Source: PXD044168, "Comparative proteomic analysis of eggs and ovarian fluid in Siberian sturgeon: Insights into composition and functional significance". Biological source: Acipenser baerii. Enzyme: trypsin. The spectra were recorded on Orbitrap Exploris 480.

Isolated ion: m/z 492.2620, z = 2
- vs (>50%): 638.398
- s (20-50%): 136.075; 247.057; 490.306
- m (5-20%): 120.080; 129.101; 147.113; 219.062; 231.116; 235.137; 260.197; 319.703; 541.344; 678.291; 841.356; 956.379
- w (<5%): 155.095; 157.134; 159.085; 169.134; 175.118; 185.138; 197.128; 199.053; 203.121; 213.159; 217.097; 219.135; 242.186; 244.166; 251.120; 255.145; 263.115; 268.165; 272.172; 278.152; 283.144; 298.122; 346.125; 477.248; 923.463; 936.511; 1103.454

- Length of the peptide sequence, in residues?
  9 residues long.

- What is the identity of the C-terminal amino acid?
  Arginine, R.

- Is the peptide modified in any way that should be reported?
  Yes, namely methylthio (MMTS) blocking on C1.

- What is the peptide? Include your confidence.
  C(mmts)PVPGLVPR
Assignment confidence: 0.98
Competing matches: -

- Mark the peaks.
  {"169.134": "internal-PV-CO", "175.118": "y1+", "197.128": "internal-PV", "213.159": "internal-LV", "219.062": "a2+", "247.057": "b2+", "255.145": "y2-NH3+", "268.165": "internal-PGL", "272.172": "y2+", "319.703": "y6++", "346.125": "b3+", "541.344": "y5+", "638.398": "y6+"}

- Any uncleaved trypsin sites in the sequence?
  There are none.

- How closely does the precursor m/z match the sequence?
  The m/z calculates to 492.2619, so the error is +0.2 ppm.

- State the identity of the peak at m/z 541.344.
  For m/z 541.344, the assignment is y5+: the last 5 residues (GLVPR), charge 1+.

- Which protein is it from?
  ZP domain-containing protein (AOXY_G38735, A0AAD8CCW3, Acipenser oxyrinchus), residues 1095 to 1103 (other genes whose proteins hold it: 3).